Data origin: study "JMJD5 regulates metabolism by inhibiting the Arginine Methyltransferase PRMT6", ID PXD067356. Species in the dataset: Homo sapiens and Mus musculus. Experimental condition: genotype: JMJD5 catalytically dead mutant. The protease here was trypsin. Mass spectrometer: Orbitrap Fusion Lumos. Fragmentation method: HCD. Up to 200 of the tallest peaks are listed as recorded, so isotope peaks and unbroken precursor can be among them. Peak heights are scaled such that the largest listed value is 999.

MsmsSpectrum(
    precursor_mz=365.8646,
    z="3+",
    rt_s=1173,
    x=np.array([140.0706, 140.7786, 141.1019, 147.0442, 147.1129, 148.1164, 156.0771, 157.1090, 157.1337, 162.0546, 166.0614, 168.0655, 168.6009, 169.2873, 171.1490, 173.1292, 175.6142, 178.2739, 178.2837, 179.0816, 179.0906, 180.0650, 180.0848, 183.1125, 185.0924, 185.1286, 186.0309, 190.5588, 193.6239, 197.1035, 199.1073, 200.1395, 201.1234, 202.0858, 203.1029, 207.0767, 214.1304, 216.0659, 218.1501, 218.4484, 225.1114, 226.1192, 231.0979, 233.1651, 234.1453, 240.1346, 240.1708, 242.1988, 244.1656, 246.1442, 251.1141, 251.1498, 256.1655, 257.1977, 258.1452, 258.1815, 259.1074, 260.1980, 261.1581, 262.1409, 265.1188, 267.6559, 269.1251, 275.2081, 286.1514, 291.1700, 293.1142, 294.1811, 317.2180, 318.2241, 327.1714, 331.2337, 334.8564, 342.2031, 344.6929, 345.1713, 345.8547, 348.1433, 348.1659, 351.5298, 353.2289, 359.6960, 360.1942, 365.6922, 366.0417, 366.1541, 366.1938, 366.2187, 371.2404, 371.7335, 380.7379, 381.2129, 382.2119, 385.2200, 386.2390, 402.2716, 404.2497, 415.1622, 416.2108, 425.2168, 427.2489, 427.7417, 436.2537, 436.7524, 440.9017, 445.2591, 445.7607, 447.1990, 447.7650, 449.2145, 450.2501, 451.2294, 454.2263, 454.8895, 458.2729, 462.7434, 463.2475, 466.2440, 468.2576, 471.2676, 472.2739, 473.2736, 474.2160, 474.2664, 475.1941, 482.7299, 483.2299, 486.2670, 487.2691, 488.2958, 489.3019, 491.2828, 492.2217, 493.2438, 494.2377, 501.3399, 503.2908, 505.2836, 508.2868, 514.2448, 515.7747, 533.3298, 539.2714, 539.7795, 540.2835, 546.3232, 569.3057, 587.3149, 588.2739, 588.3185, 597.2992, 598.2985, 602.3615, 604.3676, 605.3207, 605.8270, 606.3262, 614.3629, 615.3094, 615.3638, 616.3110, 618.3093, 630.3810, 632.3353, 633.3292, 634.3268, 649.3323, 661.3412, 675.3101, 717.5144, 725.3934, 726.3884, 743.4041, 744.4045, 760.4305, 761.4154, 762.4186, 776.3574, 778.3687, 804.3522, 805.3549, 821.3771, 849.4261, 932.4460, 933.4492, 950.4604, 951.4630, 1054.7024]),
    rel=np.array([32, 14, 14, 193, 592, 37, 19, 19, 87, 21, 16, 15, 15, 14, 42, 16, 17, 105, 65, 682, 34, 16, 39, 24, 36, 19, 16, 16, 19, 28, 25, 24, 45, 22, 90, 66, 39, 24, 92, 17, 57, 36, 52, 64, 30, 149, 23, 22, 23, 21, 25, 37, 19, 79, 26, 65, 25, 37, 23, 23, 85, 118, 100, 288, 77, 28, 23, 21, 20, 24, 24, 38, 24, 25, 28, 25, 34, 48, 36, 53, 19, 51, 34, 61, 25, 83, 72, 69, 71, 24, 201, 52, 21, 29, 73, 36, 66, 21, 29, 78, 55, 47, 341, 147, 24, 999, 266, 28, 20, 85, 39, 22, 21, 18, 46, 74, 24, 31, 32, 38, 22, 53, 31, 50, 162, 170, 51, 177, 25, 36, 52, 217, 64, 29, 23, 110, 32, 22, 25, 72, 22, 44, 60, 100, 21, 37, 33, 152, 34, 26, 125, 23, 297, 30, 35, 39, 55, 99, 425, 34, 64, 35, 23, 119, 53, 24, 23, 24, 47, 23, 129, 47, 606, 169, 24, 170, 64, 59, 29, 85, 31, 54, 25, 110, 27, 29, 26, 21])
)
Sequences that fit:
#1 [+43.0058]-YERISEKK, probability 90%
Calculated monoisotopic mass: 1094.5720 Da | Mass error: -0.0 ppm | Bonds covered: 7 of 7 | Neutral mass: 1094.572 Da | Order taken from the database: none
Assignments:
147.1129 y1
148.1164 y1 M+1
173.1292 int IS-CO
179.0816 a1
180.0848 a1 M+1
183.1125 int IS-H2O
193.6239 y3-H2O++
201.1234 int IS
207.0767 b1
240.1346 int EK-H2O
246.1442 y4++
257.1977 y2-H2O
258.1452 int EK
258.1815 y2-NH3
275.2081 y2
286.1514 int ER
371.7335 y6-H2O++
380.7379 y6++
386.2390 y3-H2O
404.2497 y3
436.2537 y7-H2O++
436.7524 y7-H2O++ M+1
445.2591 y7++
445.7607 y7++ M+1
473.2736 y4-H2O
475.1941 b3-NH3
486.2670 int ERIS
487.2691 int ERIS M+1
491.2828 y4
492.2217 b3
588.2739 b4-NH3
604.3676 y5
675.3101 b5-NH3
804.3522 b6-NH3
805.3549 b6-NH3 M+1
821.3771 b6
932.4460 b7-NH3
933.4492 b7-NH3 M+1